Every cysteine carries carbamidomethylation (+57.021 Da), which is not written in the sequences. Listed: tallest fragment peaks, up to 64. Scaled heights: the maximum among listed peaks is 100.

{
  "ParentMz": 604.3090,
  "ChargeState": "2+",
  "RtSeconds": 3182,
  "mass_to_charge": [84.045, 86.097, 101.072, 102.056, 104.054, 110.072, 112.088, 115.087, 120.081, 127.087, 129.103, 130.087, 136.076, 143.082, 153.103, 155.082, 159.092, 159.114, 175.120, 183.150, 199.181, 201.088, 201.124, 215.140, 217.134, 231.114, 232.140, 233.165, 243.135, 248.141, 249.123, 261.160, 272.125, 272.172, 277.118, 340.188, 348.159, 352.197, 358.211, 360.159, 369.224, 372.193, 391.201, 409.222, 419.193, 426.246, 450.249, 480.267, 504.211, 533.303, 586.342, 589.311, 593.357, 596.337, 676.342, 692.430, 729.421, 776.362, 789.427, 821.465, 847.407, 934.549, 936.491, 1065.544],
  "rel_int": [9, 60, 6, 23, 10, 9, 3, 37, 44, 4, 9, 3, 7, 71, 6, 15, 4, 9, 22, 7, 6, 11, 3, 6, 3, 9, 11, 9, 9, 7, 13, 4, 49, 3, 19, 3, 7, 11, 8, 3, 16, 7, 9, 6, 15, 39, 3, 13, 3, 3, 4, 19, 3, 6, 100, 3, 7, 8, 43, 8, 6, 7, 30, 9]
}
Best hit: AAEFISYGPPR
Est. probability: 99%
Molecular formula: C56H82N14O16; Calculated mass: 1206.6033 Da; Bond coverage: 9 of 10; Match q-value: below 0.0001; From protein: Extracellular solute-binding protein, family 1 (Pden_2152, A1B400); Residues: 294-304; Organism: Paracoccus denitrificans; Order not fixed by the main ion series: none
Matched peaks: 175.120 -> y(1), 272.172 -> y(2), 369.224 -> y(3), 426.246 -> y(4), 589.311 -> y(5), 676.342 -> y(6), 789.427 -> y(7), 936.491 -> y(8), 1065.544 -> y(9), 143.082 -> b(2), 272.125 -> b(3), 419.193 -> b(4), 352.197 -> y(3)-NH3, 409.222 -> y(4)-NH3, 115.087 -> a(2), 391.201 -> a(4), 127.087 -> GP-CO internal, 155.082 -> GP internal, 201.088 -> AE internal, 201.124 -> IS internal, 233.165 -> FI-CO internal, 249.123 -> EF-CO internal, 261.160 -> FI internal, 277.118 -> EF internal, 84.045 -> imm. E-H2O, 86.097 -> imm. L/I, 102.056 -> imm. E, 112.088 -> imm. R-NH3, 120.081 -> imm. F, 136.076 -> imm. Y

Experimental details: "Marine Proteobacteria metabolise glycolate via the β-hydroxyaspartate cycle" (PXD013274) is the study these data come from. organism=Paracoccus denitrificans PD1222. Recorded for this sample: strain: PD1222; material: cells; time: mid-exponential phase; extract: SDS lysate, tryptic peptides (SP3). Protein digestion was performed with trypsin. Run on Q Exactive.